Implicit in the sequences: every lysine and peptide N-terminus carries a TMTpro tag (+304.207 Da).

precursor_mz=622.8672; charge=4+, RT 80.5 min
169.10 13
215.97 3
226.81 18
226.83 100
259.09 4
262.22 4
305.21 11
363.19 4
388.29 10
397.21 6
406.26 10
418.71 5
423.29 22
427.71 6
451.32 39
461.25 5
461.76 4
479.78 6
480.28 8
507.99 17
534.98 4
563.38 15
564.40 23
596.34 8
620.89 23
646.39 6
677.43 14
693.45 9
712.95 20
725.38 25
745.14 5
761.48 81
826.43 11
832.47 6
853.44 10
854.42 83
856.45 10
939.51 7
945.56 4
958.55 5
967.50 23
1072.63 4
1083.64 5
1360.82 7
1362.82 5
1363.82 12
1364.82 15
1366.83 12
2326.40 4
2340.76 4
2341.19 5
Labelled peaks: {"451.32": "y1 +K", "564.40": "y2 +L", "693.45": "y3 +E", "563.38": "y4++ +K", "620.89": "y5++ +D", "677.43": "y6++ +L", "712.95": "y7++ +A", "761.48": "y8++ +P", "507.99": "y8+++", "406.26": "b1 +T", "596.34": "b2 +W(+3.99)", "725.38": "b3 +E", "854.42": "b4 +E", "967.50": "b5 +I", "826.43": "a4", "939.51": "a5", "169.10": "int(PA)", "259.09": "int(EE)", "397.21": "int(PALD)", "958.55": "int(PALDKE)", "305.21": "whole tag"}
Putative IDs:
#1 TW(+3.99)EEIPALDKELK: 90%
Chemical formula: C95[13C]21H189N19[15N]6O33
Calculated monoisotopic mass: 2487.4406 Da
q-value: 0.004
Protein match: Maltose/maltodextrin-binding periplasmic protein (malE, P0AEX9)
Location: 154-166
Measured neutral mass: 2487.440 Da

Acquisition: Digestion enzyme: trypsin. The mass spectrometer used for acquisition was Orbitrap Fusion Lumos.